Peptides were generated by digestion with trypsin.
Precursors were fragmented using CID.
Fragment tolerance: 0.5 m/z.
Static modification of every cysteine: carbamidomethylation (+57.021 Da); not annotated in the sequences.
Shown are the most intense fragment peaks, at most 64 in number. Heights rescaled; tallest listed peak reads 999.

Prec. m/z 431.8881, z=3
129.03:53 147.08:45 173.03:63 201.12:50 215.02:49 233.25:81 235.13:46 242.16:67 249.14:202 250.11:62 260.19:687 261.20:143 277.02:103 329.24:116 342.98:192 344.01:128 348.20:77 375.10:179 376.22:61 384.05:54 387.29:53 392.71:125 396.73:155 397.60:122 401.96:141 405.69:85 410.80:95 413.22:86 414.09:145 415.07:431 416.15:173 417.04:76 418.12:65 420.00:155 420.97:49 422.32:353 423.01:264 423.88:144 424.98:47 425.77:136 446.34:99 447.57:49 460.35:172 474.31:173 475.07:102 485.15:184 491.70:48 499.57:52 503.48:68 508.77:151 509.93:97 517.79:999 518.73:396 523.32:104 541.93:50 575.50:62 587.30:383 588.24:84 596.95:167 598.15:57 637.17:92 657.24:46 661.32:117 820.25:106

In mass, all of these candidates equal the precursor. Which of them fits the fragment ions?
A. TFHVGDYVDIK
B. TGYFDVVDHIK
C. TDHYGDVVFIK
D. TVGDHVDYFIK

Selected: A, TFHVGDYVDIK. b and y ions matched in the spectrum: 18 for A, 6 for B, 4 for C and 9 for D.

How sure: firm, 99%
Marked peaks:
y1-H2O 129.03
y1 147.08
y2-H2O 242.16
b2 249.14
y2 260.19
b6(2+) 329.24
y3 375.10
y3 13C 376.22
y7(2+) 405.69
b7(2+) 410.80
b8(2+) 460.35
y4 474.31
b4 485.15
b9-H2O(2+) 508.77
b9(2+) 517.79
y9(2+) 523.32
y10(2+) 596.95
b6 657.24